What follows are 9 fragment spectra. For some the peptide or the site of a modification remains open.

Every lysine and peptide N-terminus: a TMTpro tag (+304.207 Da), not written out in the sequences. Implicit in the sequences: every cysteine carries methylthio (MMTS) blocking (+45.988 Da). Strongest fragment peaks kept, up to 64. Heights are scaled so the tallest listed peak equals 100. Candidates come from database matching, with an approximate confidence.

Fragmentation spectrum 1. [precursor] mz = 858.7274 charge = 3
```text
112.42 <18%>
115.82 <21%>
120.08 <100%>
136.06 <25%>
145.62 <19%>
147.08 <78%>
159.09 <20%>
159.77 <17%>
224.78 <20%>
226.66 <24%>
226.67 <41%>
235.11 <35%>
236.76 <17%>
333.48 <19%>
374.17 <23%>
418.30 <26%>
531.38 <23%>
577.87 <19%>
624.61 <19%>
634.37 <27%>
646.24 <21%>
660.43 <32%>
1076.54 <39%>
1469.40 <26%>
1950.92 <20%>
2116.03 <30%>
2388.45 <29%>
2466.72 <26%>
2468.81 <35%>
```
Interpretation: LLEDGEDFNLGDALDSSNSMQ
Confidence in the match: 0.90
Peak assignments: imm F 120.08; y1 147.08; b1 418.30; b2 531.38; b3 660.43; b7 1076.54

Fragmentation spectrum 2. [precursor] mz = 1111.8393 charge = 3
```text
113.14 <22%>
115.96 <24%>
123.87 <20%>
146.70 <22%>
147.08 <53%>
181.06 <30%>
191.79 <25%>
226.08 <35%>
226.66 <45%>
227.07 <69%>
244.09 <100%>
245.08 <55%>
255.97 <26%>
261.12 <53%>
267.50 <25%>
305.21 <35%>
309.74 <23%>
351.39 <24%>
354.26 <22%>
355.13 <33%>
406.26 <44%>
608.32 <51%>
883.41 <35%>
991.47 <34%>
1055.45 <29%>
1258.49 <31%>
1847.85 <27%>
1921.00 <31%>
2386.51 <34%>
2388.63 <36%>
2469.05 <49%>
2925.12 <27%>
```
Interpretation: TSDM(ox)QGDGEEQNKEALQDVEDENQ
Confidence in the match: 0.90
Peak assignments: y1 147.08; y2-NH3 244.09; y2 261.12; whole tag 305.21; b1 406.26; b3 608.32; b5 883.41; b7-CH4SO 991.47; b7 1055.45

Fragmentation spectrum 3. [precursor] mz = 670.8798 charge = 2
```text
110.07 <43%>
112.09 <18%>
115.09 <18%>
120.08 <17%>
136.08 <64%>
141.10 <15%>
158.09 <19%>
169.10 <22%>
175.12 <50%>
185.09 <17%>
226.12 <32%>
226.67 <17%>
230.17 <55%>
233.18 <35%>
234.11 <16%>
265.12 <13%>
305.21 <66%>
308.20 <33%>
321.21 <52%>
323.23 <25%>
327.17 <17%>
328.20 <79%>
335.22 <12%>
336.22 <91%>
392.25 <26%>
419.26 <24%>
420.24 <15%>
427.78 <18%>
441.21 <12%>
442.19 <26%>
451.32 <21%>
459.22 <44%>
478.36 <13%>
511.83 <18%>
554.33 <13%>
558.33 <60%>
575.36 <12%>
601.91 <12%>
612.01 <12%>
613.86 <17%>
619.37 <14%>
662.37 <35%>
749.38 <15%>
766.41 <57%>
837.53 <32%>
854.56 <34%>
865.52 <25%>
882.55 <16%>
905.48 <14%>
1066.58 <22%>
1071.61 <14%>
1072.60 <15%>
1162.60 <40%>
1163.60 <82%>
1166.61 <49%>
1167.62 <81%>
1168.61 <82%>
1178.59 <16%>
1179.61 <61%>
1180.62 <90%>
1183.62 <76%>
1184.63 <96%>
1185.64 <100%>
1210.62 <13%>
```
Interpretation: NRPPLPAGTN
Confidence in the match: 0.50
Peak assignments: imm R-NH3 112.09; y2 234.11; whole tag 305.21; b1 419.26; y5-H2O 441.21; y5-NH3 442.19; y5 459.22; b8(2+) 554.33; b2-NH3 558.33; b2 575.36; parent-NH3(2+) 662.37; y8-NH3 749.38; y8 766.41; a5 854.56; b5-NH3 865.52; b5 882.55; y9-NH3 905.48

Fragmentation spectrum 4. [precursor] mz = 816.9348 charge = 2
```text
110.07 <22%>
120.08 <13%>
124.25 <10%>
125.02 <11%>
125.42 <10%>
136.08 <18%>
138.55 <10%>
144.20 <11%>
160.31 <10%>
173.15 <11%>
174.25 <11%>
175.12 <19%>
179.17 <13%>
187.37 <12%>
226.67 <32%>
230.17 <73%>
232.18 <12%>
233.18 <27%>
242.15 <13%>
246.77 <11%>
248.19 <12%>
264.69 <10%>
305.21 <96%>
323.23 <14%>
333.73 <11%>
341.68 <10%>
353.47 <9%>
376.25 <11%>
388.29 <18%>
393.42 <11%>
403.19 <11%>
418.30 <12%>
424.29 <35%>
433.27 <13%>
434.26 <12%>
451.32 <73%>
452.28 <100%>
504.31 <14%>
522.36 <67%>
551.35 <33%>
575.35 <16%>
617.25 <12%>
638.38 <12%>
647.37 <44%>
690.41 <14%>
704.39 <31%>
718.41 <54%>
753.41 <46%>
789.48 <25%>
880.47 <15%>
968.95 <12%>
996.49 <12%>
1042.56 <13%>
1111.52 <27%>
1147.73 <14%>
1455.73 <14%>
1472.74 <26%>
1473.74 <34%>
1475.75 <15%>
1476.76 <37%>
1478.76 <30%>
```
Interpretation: FVSDENDAK
Confidence in the match: 0.99
Peak assignments: imm F 120.08; whole tag 305.21; a1 424.29; y1 451.32; b1 452.28; y2 522.36; b2 551.35; b3 638.38; b4 753.41; y5 880.47; b6 996.49; b7 1111.52

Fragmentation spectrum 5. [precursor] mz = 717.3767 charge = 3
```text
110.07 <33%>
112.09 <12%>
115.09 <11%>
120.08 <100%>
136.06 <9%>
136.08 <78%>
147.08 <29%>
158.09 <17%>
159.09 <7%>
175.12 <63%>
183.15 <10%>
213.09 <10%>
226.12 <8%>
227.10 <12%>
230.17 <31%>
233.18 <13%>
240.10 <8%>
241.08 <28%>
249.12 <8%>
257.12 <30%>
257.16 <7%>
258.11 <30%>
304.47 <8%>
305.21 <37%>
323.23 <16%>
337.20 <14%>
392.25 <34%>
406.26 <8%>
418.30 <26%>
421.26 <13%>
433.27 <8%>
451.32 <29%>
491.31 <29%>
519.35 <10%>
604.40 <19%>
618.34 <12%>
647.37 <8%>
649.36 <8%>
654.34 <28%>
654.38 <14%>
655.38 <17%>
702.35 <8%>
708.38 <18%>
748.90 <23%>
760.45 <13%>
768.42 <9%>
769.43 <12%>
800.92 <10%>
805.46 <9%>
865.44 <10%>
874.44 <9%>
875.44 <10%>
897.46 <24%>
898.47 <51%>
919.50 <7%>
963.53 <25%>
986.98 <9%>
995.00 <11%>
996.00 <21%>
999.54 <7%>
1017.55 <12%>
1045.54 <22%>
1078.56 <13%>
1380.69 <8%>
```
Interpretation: YADVYRDGTGVVEFVR
Confidence in the match: 0.99
Peak assignments: imm R-NH3 112.09; imm F 120.08; imm Y 136.08; y1-NH3 158.09; y1 175.12; y2-NH3 257.16; whole tag 305.21; y3 421.26; y5 649.36; b3 654.34; y13(2+) 748.90; b12(2+) 800.92; y7 805.46; b13(2+) 865.44; b5-H2O 898.47; y9 963.53; y10 1078.56; y12-NH3 1380.69

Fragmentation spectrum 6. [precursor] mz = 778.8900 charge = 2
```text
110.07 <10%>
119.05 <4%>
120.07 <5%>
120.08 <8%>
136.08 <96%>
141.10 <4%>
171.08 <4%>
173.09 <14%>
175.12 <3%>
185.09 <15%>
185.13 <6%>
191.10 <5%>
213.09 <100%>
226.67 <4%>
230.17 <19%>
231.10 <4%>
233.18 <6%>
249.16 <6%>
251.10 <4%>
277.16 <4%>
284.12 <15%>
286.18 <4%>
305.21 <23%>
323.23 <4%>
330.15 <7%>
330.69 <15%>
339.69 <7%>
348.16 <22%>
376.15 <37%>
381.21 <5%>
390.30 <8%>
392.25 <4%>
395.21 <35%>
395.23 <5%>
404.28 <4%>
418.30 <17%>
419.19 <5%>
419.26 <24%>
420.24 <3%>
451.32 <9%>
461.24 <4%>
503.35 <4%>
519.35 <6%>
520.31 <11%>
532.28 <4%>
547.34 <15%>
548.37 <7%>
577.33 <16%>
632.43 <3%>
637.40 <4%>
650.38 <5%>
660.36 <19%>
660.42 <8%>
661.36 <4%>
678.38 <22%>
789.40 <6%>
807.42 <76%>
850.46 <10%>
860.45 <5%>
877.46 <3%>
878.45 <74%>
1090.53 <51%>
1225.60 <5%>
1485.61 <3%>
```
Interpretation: NTGTEAPDYLAT
Confidence in the match: 0.99
Peak assignments: y1 120.07; imm Y 136.08; y2-H2O 173.09; int(PD-CO) 185.09; int(LA) 185.13; y2 191.10; int(PD) 213.09; int(TE) 231.10; int(YL-CO) 249.16; int(YL) 277.16; int(APD) 284.12; y3-H2O 286.18; whole tag 305.21; int(PDY) 376.15; b1 419.26; b2 520.31; b3 577.33; a4 650.38; b4-H2O 660.36; b4 678.38; b5-H2O 789.40; b5 807.42; a6 850.46; b6-H2O 860.45; b6 878.45; b8 1090.53

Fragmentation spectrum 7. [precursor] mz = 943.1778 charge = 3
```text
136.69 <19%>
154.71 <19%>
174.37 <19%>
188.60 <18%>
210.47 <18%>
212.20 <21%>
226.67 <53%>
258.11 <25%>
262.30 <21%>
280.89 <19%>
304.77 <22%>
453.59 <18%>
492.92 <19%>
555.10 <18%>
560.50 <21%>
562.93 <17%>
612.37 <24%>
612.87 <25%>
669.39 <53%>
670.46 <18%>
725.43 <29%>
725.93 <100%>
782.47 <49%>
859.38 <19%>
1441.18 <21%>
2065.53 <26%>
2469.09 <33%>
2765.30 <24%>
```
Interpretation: KLNSGDNLIVEEAVQELNSF
Confidence in the match: 0.60
Peak assignments: b6(2+) 612.37; b6(2+) isotope 612.87; b7(2+) 669.39; b8(2+) 725.93; b9(2+) 782.47

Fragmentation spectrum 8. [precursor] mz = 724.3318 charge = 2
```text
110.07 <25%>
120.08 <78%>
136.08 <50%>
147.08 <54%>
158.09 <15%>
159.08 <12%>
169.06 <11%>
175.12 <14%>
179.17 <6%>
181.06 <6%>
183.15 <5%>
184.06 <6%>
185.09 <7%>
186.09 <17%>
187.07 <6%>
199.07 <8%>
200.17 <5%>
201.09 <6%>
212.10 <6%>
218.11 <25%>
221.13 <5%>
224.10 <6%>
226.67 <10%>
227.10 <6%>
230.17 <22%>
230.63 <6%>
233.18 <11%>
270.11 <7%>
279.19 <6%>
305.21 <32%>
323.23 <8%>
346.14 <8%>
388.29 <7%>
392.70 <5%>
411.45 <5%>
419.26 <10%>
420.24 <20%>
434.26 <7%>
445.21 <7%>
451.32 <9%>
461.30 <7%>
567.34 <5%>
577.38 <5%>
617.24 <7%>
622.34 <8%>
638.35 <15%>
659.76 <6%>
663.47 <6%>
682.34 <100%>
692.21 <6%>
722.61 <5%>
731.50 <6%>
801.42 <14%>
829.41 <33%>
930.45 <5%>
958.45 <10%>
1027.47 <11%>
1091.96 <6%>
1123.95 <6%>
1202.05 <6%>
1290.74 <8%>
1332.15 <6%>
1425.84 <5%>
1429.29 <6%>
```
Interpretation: DFDFESANAQ
Confidence in the match: 0.99
Peak assignments: imm F 120.08; y1 147.08; y2-NH3 201.09; y2 218.11; whole tag 305.21; b1 420.24; b3 682.34; a4 801.42; b4 829.41; a5 930.45; b5 958.45; b6-H2O 1027.47

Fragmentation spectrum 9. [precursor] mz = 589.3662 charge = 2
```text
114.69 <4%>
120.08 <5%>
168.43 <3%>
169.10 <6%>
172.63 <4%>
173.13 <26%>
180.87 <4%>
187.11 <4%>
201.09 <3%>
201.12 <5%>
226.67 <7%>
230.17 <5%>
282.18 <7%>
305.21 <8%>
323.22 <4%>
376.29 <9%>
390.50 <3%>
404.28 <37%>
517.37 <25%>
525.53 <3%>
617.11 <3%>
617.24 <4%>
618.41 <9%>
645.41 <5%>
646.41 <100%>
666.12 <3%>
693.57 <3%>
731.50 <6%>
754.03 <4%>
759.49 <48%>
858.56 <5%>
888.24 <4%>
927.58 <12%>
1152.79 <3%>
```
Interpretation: VLELVSIT
Confidence in the match: 0.95
Peak assignments: int(VS-H2O) 169.10; int(SI-CO) 173.13; int(VS) 187.11; int(SI) 201.12; whole tag 305.21; a1 376.29; b1 404.28; b2 517.37; a3 618.41; b3 646.41; a4 731.50; b4 759.49; b5 858.56; b6-H2O 927.58

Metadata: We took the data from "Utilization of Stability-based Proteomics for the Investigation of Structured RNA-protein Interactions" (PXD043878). The sample analysed here came from Homo sapiens. LNCaP nuclear lysates treated with RNA ligands; SPROX, TPP or triple helix pulldown; iFASP digestion, TMT 16-plex labelling, offline C18 cleanup; LC-MS/MS on Orbitrap Exploris 480. Recorded for this sample: strain: LNCaP; material: nuclear lysate. The sample was digested using trypsin. Instrument and fragmentation method: Orbitrap Exploris 480, HCD.